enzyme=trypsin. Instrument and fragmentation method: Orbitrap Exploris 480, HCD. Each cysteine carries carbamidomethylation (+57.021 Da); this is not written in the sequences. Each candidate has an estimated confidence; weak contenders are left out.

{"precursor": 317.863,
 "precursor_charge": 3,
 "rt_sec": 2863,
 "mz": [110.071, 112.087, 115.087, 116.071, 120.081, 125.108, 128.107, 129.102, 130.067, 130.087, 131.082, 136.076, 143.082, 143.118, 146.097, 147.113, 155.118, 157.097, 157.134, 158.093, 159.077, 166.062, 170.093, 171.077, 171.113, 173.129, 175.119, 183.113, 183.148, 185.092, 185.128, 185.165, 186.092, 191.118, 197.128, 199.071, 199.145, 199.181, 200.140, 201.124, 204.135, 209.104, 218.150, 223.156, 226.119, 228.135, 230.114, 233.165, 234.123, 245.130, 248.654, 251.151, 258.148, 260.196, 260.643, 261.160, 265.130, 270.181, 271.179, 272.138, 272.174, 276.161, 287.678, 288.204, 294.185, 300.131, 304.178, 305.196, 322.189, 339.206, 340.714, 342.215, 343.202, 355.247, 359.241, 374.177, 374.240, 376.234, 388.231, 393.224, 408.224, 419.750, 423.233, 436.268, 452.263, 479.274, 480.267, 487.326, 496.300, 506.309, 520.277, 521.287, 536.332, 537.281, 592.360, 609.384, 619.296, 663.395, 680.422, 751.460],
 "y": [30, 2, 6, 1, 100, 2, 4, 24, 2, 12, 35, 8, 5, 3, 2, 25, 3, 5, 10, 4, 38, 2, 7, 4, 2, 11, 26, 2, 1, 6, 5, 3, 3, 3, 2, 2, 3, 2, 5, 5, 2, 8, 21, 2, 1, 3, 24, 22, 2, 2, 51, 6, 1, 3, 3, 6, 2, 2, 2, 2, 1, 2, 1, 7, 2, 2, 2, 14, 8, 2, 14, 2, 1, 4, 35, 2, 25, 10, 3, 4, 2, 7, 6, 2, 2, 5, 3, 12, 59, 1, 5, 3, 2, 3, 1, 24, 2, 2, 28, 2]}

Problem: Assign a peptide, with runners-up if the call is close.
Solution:
- LSAALHALR [99%]

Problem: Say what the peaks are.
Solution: y1 +R = 175.119, y2 +L = 288.204, y3 +A = 359.241, y4 +H = 496.300, y4++ = 248.654, y5 +L = 609.384, y5++ = 305.196, y6 +A = 680.422, y6++ = 340.714, y7 +A = 751.460, y7++ = 376.234, y8++ +S = 419.750, b2 +LS = 201.124, b4 +AA = 343.202, y1-NH3 = 158.093, y2-NH3 = 271.179, y3-NH3 = 342.215, y4-NH3 = 479.274, y5-NH3 = 592.360, y6-NH3 = 663.395, b2-H2O = 183.113, a2 = 173.129, internal SAA = 230.114, internal ALH = 322.189, internal AALH = 393.224, imm. H = 110.071, imm. R-NH3 = 112.087

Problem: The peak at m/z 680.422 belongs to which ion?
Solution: m/z 680.422 is due to y6, that is, the last 6 residues (ALHALR), charge 1+.

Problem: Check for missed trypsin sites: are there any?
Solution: No, none.

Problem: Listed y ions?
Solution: y1, y2, y3, y4, y5, y6, y7 and y8.

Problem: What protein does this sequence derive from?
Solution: Nucleoporin Nup54 (A0A8R2DN48), residues 440 to 448; the same sequence is also encoded elsewhere (other genes: 2).